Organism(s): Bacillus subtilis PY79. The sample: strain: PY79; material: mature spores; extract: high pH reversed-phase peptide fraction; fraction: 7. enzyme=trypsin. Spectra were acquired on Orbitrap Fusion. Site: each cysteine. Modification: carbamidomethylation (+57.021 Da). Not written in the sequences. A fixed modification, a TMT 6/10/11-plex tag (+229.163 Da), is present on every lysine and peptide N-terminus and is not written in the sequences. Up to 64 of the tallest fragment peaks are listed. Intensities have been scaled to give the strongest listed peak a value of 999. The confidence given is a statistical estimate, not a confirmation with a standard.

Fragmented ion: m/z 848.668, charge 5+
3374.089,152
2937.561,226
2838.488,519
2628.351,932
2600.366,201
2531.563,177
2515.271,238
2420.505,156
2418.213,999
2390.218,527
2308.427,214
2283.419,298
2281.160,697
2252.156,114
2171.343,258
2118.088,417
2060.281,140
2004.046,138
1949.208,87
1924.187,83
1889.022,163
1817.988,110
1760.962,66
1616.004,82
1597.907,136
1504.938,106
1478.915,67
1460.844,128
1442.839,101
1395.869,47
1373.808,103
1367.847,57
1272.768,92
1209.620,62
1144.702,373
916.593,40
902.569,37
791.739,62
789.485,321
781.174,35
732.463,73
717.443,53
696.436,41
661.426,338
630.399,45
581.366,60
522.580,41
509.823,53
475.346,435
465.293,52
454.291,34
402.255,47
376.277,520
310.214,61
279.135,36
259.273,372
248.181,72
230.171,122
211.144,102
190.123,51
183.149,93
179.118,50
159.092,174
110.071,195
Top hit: SKEIIDQTSHYGAN[Deamidated]NYHPLPIVISEALGAWVK
Estimated confidence: medium
Could also be: SKEIIDQTSHYGANN[Deamidated]YHPLPIVISEALGAWVK (very low)
From protein: Ornithine aminotransferase (rocD, P38021) | Position in protein: 7-38 | Protein's organism: Bacillus subtilis | Observed mass: 4238.304 Da
Peak identities, assuming the first:
  110.071 imm. H
  159.092 imm. W
  183.149 PL-CO internal
  211.144 PL internal
  230.171 tag ion
  310.214 PIV internal
  376.277 y1
  402.255 b3(2+)
  475.346 y2
  661.426 y3
  732.463 y4
  789.485 y5
  902.569 y6
  916.593 b4
  1144.702 b6
  1209.620 b17(2+)
  1272.768 b7
  1373.808 b8
  1442.839 b9-H2O
  1460.844 b9
  1597.907 b10
  1760.962 b11
  1817.988 b12
  1889.022 b13
  2004.046 b14
  2118.088 b15
  2281.160 b16
  2390.218 a17
  2418.213 b17
  2515.271 b18
  2600.366 a19
  2628.351 b19
  2838.488 b21
  2937.561 b22